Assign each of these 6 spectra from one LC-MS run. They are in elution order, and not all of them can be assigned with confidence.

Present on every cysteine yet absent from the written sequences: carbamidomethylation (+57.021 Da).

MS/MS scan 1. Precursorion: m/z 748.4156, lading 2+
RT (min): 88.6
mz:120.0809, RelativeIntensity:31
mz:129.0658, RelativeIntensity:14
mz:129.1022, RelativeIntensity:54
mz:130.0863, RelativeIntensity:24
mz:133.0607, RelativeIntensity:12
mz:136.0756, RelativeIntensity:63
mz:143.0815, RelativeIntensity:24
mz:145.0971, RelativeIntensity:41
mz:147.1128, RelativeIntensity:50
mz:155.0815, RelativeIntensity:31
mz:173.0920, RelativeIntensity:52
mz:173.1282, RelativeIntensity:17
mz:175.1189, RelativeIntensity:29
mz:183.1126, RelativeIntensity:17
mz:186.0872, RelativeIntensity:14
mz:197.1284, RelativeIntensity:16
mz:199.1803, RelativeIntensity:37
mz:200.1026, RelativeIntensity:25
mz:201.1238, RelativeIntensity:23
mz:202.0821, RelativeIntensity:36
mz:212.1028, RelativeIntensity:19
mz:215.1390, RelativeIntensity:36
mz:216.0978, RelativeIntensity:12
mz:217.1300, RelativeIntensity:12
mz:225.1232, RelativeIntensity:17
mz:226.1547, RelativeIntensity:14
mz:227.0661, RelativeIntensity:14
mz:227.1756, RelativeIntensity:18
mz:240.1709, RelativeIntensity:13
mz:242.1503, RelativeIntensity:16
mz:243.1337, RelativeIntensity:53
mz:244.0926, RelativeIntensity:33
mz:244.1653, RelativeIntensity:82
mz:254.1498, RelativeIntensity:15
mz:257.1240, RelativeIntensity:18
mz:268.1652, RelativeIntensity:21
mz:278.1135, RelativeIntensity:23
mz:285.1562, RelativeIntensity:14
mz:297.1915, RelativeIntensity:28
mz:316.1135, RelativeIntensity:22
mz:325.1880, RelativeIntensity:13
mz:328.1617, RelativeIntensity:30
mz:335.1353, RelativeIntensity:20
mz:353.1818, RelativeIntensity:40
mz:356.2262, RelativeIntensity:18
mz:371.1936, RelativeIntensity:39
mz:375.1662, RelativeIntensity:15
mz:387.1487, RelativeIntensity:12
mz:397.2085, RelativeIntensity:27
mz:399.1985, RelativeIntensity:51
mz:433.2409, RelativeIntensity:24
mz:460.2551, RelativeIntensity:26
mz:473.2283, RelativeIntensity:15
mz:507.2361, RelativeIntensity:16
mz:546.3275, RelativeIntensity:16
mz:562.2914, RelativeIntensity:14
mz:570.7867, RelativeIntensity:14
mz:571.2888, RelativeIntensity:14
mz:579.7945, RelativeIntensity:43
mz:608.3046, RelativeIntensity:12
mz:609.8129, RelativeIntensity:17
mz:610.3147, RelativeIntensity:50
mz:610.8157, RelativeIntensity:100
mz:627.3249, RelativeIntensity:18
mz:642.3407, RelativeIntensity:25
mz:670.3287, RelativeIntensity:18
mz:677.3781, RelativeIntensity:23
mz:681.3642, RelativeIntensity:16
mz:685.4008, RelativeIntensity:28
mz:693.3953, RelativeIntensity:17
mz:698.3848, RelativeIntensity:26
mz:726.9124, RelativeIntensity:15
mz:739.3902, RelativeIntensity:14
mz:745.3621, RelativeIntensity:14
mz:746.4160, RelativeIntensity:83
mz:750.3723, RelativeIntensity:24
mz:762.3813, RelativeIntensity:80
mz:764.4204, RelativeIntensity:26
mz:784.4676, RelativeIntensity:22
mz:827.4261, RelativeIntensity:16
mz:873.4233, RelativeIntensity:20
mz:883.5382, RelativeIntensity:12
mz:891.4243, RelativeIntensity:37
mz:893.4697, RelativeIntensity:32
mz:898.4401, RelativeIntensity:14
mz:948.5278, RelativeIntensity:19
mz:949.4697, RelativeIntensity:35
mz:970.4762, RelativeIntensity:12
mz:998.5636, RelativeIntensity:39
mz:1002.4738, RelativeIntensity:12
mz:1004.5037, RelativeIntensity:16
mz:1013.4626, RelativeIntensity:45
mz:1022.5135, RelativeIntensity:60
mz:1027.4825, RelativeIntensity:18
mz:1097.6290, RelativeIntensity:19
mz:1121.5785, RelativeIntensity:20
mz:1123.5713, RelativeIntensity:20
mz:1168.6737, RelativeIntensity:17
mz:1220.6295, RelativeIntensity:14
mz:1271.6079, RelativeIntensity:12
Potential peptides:
#1 (carb)-VGQAVDVVGQAGKPK | fairly high, 90%
Peak annotations: y1-H2O+ 129.1022 | y1-NH3+ 130.0863 | b1+ 143.0815 | y1+ 147.1128 | b2+ 200.1026 | y2-H2O+ 226.1547 | y2+ 244.1653 | b3+ 328.1617 | b4+ 399.1985 | y14++ 677.3781 | y7+ 685.4008 | y8+ 784.4676 | y9+ 883.5382 | y10+ 998.5636 | y11+ 1097.6290 | y12+ 1168.6737

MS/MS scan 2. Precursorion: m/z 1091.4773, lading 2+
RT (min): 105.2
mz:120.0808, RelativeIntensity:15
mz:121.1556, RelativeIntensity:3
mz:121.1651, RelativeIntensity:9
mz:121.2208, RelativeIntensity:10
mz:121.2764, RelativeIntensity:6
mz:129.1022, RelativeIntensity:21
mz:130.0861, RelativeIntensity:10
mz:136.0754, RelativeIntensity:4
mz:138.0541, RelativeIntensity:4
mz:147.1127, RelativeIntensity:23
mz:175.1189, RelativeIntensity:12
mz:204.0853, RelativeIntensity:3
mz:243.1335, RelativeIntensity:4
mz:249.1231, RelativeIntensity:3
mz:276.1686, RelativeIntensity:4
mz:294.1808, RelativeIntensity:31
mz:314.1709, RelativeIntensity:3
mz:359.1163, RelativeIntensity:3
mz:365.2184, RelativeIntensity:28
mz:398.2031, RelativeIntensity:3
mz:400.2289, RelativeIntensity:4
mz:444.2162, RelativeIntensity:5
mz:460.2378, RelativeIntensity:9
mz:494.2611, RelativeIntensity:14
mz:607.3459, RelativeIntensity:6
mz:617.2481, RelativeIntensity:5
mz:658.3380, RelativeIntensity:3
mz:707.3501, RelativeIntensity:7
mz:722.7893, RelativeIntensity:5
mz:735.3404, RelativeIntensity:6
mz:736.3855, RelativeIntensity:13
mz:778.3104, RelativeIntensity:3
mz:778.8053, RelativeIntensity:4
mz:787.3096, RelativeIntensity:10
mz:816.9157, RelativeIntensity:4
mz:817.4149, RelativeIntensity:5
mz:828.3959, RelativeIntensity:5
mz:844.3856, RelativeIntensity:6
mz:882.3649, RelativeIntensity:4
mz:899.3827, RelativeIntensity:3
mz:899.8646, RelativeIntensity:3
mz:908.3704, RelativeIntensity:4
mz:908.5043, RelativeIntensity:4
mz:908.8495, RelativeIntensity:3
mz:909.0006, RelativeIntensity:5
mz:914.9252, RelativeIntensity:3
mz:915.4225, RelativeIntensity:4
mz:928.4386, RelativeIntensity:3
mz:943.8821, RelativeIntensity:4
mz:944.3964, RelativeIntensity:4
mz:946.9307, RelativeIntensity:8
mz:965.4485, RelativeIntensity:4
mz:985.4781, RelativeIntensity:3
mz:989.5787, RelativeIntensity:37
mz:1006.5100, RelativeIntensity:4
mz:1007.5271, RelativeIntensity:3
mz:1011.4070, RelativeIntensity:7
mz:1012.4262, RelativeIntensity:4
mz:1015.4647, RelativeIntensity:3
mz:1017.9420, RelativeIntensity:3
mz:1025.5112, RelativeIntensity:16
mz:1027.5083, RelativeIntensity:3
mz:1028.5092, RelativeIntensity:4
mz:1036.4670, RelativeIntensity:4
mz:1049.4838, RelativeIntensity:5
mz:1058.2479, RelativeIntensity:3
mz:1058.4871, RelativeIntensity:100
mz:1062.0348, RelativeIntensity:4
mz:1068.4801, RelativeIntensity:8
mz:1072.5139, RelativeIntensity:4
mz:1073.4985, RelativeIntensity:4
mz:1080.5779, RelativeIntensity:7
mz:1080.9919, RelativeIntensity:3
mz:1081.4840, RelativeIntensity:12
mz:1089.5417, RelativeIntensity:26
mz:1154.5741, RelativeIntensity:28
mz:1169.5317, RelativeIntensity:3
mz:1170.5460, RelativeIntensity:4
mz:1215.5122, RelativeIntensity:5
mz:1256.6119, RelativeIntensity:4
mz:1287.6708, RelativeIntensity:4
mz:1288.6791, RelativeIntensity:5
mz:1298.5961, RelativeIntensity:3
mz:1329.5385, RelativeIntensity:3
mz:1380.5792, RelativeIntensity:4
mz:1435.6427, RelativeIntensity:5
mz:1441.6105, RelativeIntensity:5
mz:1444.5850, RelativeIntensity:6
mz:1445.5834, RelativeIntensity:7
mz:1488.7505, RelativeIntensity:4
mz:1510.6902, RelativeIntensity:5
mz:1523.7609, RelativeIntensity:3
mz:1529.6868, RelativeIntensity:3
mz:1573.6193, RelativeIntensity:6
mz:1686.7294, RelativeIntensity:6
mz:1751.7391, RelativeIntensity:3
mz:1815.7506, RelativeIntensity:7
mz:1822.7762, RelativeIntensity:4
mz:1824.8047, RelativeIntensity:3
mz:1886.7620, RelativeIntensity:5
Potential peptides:
#1 TADRQYM(ox)EGFNDELEAFK picked at isotope +2 | fairly high, 90%
Peak annotations: immonium F 120.0808 | y1-H2O+ 129.1022 | y1-NH3+ 130.0861 | immonium Y 136.0754 | y1+ 147.1127 | y2-H2O+ 276.1686 | y2+ 294.1808 | int LEA 314.1709 | int NDE 359.1163 | y3+ 365.2184 | b4+ 444.2162 | y4+ 494.2611 | y5+ 607.3459 | a6+ 707.3501 | b12++ 722.7893 | b6+ 735.3404 | y6+ 736.3855 | b13-H2O++ 778.3104 | b13-NH3++ 778.8053 | b13++ 787.3096 | b7+ 882.3649 | b15-H2O++ 899.3827 | b15-NH3++ 899.8646 | b15++ 908.3704 | y15-CH4SO++ 914.9252 | y15-CH4SO++ isotope 915.4225 | b16++ 943.8821 | y15++ 946.9307 | y8+ 965.4485 | b8+ 1011.4070 | parent-CH4SO++ 1058.4871 | parent-H2O++ 1081.4840 | y10+ 1169.5317 | b10+ 1215.5122 | y11+ 1298.5961 | b11+ 1329.5385 | b12-CH4SO+ 1380.5792 | b12+ 1444.5850 | b12+ isotope 1445.5834 | b13+ 1573.6193 | b14+ 1686.7294 | b15-CH4SO+ 1751.7391 | b15+ 1815.7506 | b16-CH4SO+ 1822.7762 | b16+ 1886.7620

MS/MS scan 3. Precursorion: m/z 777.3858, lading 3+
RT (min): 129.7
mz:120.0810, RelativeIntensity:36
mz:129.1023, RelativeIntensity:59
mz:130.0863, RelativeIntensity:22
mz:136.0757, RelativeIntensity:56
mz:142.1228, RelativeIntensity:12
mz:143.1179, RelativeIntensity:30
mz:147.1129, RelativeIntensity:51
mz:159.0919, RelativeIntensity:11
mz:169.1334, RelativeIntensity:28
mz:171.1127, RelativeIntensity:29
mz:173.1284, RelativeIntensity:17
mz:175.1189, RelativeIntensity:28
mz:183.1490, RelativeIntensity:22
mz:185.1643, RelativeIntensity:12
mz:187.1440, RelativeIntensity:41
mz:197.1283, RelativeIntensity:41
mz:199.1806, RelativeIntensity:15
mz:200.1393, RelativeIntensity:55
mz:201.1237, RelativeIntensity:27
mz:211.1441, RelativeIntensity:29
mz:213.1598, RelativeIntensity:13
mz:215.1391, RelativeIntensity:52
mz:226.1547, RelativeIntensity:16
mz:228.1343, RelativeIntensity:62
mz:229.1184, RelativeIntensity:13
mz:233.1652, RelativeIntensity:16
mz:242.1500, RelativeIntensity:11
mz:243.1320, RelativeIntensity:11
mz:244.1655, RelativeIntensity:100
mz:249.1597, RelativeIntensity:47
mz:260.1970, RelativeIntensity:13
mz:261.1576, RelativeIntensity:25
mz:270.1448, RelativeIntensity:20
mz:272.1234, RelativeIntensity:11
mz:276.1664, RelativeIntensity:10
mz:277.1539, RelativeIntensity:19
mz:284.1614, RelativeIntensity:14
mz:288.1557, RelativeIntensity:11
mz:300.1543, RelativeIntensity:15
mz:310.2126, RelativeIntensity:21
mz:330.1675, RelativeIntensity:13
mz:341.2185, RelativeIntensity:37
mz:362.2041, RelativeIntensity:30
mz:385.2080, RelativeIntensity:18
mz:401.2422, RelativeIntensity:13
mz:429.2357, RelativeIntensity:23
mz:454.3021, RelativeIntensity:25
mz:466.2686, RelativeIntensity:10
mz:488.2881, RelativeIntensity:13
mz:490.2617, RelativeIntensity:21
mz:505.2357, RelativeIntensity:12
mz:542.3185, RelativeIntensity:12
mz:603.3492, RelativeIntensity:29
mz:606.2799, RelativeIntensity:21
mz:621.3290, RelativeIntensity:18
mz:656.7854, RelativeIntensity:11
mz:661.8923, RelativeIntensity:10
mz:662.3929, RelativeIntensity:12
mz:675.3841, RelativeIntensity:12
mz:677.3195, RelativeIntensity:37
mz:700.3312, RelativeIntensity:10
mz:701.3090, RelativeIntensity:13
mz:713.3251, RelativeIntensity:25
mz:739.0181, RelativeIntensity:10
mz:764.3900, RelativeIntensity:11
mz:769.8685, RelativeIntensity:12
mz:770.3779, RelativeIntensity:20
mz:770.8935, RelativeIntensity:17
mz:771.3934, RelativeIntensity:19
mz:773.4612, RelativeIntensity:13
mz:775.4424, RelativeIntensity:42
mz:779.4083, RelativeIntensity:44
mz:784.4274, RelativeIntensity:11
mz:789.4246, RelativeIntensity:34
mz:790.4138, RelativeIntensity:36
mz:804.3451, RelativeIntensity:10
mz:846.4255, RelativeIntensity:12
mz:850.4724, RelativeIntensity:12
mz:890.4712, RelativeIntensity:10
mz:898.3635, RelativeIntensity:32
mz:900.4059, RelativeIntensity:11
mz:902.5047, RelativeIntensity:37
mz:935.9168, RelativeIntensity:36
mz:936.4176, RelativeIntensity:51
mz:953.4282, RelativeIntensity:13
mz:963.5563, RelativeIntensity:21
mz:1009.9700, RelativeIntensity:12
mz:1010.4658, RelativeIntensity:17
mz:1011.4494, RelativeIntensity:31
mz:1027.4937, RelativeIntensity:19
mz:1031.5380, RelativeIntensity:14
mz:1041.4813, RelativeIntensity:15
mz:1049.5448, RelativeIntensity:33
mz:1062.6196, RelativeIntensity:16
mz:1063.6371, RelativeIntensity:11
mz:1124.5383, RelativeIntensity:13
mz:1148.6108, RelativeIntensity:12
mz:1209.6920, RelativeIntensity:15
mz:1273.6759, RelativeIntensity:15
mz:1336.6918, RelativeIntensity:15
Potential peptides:
#1 LPVICM(ox)DISHDGALIATGSADR picked at isotope +2 | fairly high, 90%
Peak annotations: y1+ 175.1189 | a2+ 183.1490 | b2+ 211.1441 | b3+ 310.2126 | y5+ 505.2357 | y6+ 606.2799 | y7+ 677.3195 | b13++ 713.3251 | y21+++ 739.0181 | b14++ 769.8685 | y8+ 790.4138 | y18++ 953.4282 | y19++ 1009.9700 | y19++ isotope 1010.4658 | b9-H2O+ 1027.4937 | y11+ 1031.5380

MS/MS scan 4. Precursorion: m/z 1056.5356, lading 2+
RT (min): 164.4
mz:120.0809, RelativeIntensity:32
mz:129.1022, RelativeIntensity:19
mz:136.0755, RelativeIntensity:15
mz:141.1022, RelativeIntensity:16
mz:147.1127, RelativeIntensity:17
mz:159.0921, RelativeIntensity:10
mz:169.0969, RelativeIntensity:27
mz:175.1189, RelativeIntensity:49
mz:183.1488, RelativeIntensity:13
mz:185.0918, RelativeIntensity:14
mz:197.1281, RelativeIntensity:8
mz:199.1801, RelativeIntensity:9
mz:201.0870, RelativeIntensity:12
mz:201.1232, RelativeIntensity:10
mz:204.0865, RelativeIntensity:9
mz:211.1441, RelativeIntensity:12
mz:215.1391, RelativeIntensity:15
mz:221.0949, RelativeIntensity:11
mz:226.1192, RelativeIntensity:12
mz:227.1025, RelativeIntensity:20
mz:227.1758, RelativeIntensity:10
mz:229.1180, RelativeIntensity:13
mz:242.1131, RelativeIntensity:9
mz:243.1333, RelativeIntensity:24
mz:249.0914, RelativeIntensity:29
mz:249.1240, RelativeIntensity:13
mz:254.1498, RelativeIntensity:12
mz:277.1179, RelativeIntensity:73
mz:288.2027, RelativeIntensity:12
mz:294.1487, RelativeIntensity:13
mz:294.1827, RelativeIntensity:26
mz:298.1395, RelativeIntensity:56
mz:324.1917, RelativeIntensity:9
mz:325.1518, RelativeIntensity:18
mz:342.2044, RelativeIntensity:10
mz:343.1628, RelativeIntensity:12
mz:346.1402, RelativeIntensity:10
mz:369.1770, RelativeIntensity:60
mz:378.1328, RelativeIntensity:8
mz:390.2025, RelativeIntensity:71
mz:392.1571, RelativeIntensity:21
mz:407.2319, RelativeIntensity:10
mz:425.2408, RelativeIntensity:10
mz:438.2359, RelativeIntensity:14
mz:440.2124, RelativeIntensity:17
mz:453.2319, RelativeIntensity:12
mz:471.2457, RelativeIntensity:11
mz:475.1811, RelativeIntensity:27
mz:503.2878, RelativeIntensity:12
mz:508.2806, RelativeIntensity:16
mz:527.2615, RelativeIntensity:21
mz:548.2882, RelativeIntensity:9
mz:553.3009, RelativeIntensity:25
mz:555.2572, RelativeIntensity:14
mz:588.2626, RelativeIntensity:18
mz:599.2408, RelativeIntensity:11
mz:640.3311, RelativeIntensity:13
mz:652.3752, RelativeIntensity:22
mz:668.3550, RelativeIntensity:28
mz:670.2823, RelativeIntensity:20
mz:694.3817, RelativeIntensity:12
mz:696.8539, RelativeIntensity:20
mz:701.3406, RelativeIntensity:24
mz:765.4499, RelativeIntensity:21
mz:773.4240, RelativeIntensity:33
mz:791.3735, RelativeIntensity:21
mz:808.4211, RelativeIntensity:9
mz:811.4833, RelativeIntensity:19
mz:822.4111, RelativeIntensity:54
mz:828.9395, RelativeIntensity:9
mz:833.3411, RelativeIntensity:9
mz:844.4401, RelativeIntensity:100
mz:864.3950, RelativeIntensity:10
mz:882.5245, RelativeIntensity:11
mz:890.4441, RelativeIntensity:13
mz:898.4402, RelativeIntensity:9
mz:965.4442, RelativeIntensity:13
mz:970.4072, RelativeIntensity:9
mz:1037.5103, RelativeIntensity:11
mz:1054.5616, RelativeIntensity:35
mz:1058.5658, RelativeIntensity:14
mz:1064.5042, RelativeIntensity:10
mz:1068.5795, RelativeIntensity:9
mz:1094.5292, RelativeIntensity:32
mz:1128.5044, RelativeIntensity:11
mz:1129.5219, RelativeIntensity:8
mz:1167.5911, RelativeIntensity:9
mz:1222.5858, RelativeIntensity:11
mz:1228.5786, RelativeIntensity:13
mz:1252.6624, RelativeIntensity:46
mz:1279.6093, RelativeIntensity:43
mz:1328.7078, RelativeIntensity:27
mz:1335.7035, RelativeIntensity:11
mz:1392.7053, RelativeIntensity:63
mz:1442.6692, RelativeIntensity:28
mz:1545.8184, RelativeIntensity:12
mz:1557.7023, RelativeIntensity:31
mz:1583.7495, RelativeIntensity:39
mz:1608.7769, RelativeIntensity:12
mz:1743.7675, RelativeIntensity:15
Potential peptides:
#1 FELLSEPQSGDLTSVTLM(ox)K picked at isotope +1 | high, 99%
Peak annotations: immonium F 120.0809 | y1-H2O+ 129.1022 | y1+ 147.1127 | a2+ 249.1240 | b2+ 277.1179 | y2+ 294.1487 | b3+ 390.2025 | y3+ 407.2319 | b4+ 503.2878 | y4+ 508.2806 | y6+ 694.3817 | y13++ 696.8539 | y11+ 1167.5911 | y13-CH4SO+ 1328.7078 | y13+ 1392.7053 | y15+ 1608.7769

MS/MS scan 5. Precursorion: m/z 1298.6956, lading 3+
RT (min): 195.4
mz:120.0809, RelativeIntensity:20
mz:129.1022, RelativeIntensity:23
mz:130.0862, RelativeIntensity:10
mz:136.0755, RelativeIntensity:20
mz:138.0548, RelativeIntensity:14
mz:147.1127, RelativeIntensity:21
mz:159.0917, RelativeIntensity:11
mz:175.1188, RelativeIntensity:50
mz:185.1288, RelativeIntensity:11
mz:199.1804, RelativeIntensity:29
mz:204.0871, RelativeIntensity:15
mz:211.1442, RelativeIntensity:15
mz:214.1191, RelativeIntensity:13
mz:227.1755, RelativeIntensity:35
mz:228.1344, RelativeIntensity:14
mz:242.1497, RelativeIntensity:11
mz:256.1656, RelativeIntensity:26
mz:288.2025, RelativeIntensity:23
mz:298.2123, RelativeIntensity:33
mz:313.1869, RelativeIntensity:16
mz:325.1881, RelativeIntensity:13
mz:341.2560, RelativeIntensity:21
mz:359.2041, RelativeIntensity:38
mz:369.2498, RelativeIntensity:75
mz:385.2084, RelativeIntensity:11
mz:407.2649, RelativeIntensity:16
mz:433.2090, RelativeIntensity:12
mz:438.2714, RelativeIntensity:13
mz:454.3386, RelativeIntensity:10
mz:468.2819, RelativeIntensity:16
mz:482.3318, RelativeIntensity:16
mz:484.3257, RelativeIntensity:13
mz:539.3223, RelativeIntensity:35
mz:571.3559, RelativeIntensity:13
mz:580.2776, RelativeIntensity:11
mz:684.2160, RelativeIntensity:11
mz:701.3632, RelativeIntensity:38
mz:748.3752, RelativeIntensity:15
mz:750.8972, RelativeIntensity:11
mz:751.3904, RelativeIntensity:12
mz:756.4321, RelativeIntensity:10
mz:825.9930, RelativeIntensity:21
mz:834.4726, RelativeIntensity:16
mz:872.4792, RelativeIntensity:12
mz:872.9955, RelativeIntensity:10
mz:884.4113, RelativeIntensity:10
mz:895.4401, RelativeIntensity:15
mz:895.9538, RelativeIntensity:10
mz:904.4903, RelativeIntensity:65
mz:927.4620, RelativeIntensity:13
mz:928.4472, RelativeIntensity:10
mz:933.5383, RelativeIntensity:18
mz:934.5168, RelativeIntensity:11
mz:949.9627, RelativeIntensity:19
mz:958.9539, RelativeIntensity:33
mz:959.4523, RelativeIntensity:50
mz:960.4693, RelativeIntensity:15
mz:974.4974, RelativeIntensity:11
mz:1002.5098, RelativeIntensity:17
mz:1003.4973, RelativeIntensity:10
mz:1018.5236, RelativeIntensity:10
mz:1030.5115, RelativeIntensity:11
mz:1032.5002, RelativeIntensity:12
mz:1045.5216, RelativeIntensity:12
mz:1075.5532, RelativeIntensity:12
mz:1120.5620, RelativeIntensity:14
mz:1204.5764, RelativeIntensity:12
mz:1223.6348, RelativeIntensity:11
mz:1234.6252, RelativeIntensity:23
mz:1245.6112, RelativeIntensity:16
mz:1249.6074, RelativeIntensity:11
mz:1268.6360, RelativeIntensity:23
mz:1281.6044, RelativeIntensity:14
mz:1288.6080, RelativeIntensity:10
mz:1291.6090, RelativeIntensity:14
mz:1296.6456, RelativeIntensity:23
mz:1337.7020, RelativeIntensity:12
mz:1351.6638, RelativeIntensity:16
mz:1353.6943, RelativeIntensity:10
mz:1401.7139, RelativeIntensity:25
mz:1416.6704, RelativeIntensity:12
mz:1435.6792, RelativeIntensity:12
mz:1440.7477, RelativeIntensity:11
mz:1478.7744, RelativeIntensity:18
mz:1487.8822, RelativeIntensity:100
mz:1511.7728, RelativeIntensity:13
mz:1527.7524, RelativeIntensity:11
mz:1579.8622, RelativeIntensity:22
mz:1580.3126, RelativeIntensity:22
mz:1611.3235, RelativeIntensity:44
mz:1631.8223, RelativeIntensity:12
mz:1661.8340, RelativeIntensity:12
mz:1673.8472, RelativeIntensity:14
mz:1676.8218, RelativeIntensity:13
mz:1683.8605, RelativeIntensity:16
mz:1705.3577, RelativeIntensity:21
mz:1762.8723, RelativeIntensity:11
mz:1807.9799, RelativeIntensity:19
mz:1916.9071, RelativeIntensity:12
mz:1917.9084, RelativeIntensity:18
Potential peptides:
#1 LIAALSTPSQQVQESVASCLPPLVPAIKEDAGGM(ox)IQR picked at isotope +3 | fairly high, 90%
Peak annotations: y1+ 175.1188 | a2+ 199.1804 | b2+ 227.1755 | int IAA 256.1656 | b3+ 298.2123 | a4+ 341.2560 | b4+ 369.2498 | int PPLV 407.2649 | a5+ 454.3386 | b5+ 482.3318 | int PAIKE 539.3223 | y13++ 701.3632 | y7+ 748.3752 | y14++ 750.8972 | y17++ 904.4903 | y9-CH4SO+ 928.4472 | y20-H2O++ 1075.5532 | y24-H2O++ 1268.6360 | y13+ 1401.7139 | y30++ 1611.3235 | y31++ 1661.8340 | y32++ 1705.3577 | y17+ 1807.9799

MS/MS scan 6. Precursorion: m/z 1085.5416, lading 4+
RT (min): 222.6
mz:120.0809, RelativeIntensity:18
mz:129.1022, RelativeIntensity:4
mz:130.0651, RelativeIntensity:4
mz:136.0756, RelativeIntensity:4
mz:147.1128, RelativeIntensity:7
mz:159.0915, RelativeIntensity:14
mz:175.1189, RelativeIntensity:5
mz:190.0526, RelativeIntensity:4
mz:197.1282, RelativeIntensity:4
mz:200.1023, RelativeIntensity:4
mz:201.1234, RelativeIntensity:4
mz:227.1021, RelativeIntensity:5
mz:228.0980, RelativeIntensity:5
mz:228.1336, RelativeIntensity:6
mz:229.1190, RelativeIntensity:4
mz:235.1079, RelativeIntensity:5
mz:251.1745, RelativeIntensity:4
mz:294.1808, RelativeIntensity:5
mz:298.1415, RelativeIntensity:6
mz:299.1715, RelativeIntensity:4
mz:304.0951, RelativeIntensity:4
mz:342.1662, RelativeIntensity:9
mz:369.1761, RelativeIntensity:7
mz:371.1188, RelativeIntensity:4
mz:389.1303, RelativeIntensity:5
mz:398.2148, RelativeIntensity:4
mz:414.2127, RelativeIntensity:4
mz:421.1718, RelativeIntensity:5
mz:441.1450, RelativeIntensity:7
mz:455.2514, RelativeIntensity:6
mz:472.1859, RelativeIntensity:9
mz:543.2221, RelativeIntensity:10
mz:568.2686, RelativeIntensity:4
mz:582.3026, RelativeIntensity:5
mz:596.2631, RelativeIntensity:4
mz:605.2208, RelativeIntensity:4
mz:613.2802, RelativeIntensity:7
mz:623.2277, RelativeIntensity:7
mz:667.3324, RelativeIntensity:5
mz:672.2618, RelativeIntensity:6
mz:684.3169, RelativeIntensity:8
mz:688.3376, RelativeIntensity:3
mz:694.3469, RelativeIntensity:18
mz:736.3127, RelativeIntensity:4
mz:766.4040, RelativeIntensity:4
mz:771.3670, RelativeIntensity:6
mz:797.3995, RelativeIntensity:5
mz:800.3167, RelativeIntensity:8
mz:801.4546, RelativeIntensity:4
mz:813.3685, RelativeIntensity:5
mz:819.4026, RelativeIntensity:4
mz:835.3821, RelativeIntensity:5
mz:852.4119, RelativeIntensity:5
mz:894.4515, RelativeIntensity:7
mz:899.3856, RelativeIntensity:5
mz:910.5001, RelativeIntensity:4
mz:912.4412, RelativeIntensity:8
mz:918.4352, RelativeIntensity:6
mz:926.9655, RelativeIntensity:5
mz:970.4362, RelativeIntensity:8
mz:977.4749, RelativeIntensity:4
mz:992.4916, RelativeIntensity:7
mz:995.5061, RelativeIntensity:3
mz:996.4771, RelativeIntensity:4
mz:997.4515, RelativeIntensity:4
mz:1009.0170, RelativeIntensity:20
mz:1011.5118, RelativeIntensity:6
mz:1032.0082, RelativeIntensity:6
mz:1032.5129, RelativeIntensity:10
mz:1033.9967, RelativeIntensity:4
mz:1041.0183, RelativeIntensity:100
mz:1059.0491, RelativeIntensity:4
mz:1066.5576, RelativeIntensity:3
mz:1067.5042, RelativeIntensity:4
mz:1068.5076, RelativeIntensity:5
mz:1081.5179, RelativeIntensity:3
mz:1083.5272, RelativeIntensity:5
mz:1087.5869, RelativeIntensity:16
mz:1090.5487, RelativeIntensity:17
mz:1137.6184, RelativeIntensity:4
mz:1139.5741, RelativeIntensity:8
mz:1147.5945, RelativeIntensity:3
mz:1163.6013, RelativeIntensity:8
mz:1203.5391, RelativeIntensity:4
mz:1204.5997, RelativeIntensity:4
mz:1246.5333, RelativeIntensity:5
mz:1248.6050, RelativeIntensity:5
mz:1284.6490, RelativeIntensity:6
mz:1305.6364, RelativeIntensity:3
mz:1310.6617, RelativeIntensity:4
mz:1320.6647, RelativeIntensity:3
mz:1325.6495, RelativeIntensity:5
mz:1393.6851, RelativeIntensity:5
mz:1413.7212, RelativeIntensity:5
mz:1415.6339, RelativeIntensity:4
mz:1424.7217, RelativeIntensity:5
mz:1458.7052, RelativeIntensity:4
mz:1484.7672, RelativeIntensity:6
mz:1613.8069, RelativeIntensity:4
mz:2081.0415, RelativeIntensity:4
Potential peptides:
#1 GSTPEAAAQVVQWVSFADSDIVPPASTW(diox)VFPTLGIM(ox)HHNK | very low, 35%
Peak annotations: immonium F 120.0809 | y1-H2O+ 129.1022 | y1+ 147.1128 | immonium W 159.0915 | int VP 197.1282 | int AQ 200.1023 | int DI-CO 201.1234 | int PE 227.1021 | b3-H2O+ 228.0980 | int QV 228.1336 | int DI 229.1190 | int SF 235.1079 | int VPP 294.1808 | int PEA 298.1415 | int AQV 299.1715 | int PEAA 369.1761 | int ADSD 389.1303 | y3+ 398.2148 | int VQW 414.2127 | int SFAD 421.1718 | int PEAAAQ 568.2686 | y10++ 582.3026 | b7-H2O+ 596.2631 | y18+++ 694.3469 | b9+ 813.3685 | y7-NH3+ 835.3821 | y7+ 852.4119 | y24+++ 894.4515 | b10+ 912.4412 | y17++ 992.4916 | y18-CH4SO++ 1009.0170 | b11+ 1011.5118 | y18-H2O++ 1032.0082 | y18-NH3++ 1032.5129 | y18++ 1041.0183 | y9+ 1066.5576 | y19++ 1090.5487 | b12+ 1139.5741 | y10+ 1163.6013 | y21++ 1204.5997 | y23++ 1305.6364 | y11+ 1310.6617 | b13+ 1325.6495 | b14+ 1424.7217 | y18+ 2081.0415

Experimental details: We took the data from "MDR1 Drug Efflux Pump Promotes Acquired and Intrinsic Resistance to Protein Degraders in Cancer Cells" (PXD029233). The sample material stems from Homo sapiens. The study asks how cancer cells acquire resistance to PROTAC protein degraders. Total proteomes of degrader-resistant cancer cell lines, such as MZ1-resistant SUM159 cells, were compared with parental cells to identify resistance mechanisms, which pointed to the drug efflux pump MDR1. Recorded for this sample: strain: SUM159; material: cancer cells; resistance: MZ1-resistant; extract: total proteome. Proteins were cut into peptides with trypsin. MS2 fragmentation method: HCD.